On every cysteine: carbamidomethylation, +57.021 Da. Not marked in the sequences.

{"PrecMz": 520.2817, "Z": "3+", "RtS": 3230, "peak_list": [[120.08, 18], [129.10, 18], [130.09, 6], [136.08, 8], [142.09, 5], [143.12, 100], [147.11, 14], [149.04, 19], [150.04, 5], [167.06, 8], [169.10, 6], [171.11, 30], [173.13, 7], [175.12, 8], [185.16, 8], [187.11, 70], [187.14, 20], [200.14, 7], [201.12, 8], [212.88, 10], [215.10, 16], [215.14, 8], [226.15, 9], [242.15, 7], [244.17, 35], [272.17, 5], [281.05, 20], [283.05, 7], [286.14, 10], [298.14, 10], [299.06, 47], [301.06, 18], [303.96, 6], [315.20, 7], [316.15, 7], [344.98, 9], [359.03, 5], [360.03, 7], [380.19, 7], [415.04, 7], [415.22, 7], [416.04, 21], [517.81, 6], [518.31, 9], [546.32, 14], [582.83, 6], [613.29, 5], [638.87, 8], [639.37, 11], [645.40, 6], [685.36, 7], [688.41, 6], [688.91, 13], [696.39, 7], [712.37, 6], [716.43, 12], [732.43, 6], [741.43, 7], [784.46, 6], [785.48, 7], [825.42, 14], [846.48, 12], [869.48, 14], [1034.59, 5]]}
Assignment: NLQEQVMAVTAQVK
Assignment confidence: 90%
Elemental formula: C66H115N19O22S
Theoretical neutral mass: 1557.8185 Da
Error: +3.1 ppm
Intensity explained: 11%
Cleavages seen: 6 of 13
Protein match: Neuroguidin (NGDN, Q8NEJ9)
Protein positions: 20-33
Species: Homo sapiens
Neutral mass: 1557.823 Da
Order not fixed by the main ion series: N1-Q5, T10-V13
Ions assigned:
m/z 147.11: y1
m/z 546.32: y5
m/z 645.40: y6
m/z 716.43: y7
m/z 613.29: b5
m/z 712.37: b6
m/z 129.10: y1-H2O
m/z 130.09: y1-NH3
m/z 200.14: a2

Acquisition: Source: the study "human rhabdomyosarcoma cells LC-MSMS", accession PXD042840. Derived from Homo sapiens. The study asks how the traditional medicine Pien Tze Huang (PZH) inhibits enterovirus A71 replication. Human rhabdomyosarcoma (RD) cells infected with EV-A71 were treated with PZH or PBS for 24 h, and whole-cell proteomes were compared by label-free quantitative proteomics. Sample details: strain: RD cell line; EV-A71 strain H; material: cells; medium: DMEM with 2% FBS; treatment: EV-A71 infection + vehicle (PBS); dose: MOI 0.01; time: 24 h. enzyme=trypsin. Spectra were acquired by HCD fragmentation; the instrument was Q Exactive HF.